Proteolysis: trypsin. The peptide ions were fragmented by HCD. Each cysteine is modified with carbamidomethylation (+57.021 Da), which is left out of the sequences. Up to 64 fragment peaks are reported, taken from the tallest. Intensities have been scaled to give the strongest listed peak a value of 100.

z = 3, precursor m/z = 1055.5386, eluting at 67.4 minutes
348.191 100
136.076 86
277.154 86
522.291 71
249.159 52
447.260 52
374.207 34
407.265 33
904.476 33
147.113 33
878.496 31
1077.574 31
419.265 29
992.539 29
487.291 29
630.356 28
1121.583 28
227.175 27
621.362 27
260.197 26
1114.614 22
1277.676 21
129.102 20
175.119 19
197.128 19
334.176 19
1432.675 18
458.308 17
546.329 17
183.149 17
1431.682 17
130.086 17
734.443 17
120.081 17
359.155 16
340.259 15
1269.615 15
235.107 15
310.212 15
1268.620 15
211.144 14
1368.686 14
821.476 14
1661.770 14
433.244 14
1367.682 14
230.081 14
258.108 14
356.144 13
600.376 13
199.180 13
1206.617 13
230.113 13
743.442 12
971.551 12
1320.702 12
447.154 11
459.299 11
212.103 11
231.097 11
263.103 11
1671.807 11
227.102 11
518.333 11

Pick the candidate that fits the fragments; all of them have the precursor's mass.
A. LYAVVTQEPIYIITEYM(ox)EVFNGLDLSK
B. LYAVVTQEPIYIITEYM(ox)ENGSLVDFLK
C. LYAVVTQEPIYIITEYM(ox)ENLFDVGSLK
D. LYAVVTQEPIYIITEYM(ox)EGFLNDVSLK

(B)
Looking at matched b and y ions, we get 13 for A, 20 for B, 15 for C and 14 for D.

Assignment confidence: almost certain
Fragment matches: 120.08 -> F immonium, 129.10 -> y1-H2O, 130.09 -> y1-NH3, 136.08 -> Y immonium, 147.11 -> y1, 183.15 -> internal PI-CO, 199.18 -> internal II-CO, 211.14 -> internal PI, 212.10 -> internal TQ-H2O, 227.10 -> internal EP, 227.18 -> internal II, 230.11 -> internal TQ, 231.10 -> internal TE, 235.11 -> internal YA, 249.16 -> a2, 258.11 -> internal QE, 260.20 -> y2, 263.10 -> internal DF, 277.15 -> b2, 334.18 -> internal YAV, 348.19 -> b3, 359.16 -> internal TQE, 374.21 -> internal PIY, 407.27 -> y3, 419.27 -> a4, 433.24 -> internal YAVV, 447.26 -> b4, 487.29 -> internal PIYI, 518.33 -> a5, 522.29 -> y4, 546.33 -> b5, 600.38 -> internal PIYII, 621.36 -> y5, 734.44 -> y6, 821.48 -> y7, 878.50 -> y8, 904.48 -> b8, 992.54 -> y9, 1114.61 -> b10, 1121.58 -> y10, 1268.62 -> y11, 1269.62 -> y11 M+1, 1277.68 -> b11, 1367.68 -> y12-CH4SO, 1368.69 -> y12-CH4SO M+1, 1431.68 -> y12, 1432.68 -> y12 M+1, 1661.77 -> y14